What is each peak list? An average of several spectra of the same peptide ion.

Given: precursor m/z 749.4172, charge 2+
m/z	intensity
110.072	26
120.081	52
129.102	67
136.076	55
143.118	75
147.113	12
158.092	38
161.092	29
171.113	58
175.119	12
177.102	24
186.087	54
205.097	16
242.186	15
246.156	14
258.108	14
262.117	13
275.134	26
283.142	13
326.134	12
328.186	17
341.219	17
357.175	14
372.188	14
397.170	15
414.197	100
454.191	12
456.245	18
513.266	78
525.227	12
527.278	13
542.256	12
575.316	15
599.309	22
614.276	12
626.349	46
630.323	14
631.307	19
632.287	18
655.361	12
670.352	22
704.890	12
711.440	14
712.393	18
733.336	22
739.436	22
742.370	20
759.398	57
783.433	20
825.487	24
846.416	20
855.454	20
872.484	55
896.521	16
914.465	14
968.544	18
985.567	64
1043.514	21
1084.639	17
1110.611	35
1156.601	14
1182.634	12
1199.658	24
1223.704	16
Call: AVQDVILKN(deam)GALNAA
Est. probability: 99%
Alternative assignments: n/a
Mods: deamidation on N9
Matched intensity: 62%
Protein match: Bifunctional aldehyde-alcohol dehydrogenase AdhE (adhE, P0A9Q7)
Protein positions: 281-295
Matched peaks:
  161.09 y2+
  275.13 y3+
  631.31 y7+
  759.40 y8+
  872.48 y9+
  985.57 y10+
  1084.64 y11+
  1199.66 y12+
  171.11 b2+
  414.20 b4+
  513.27 b5+
  626.35 b6+
  739.44 b7+
  1110.61 b11+
  1223.70 b12+
  704.89 b14++
  258.11 y3-NH3+
  614.28 y7-NH3+
  742.37 y8-NH3+
  855.45 y9-NH3+
  968.54 y10-NH3+
  1182.63 y12-NH3+
  655.36 y13-H2O++
  397.17 b4-NH3+
  143.12 a2+
  711.44 a7+
  158.09 internal-NA-CO
  186.09 internal-NA
  242.19 internal-LK
  328.19 internal-DVI
  357.18 internal-N(deam)GAL
  372.19 internal-KN(deam)GA
  456.25 internal-QDVI

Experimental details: Species of origin: Escherichia coli. Note that fragmentation was by HCD.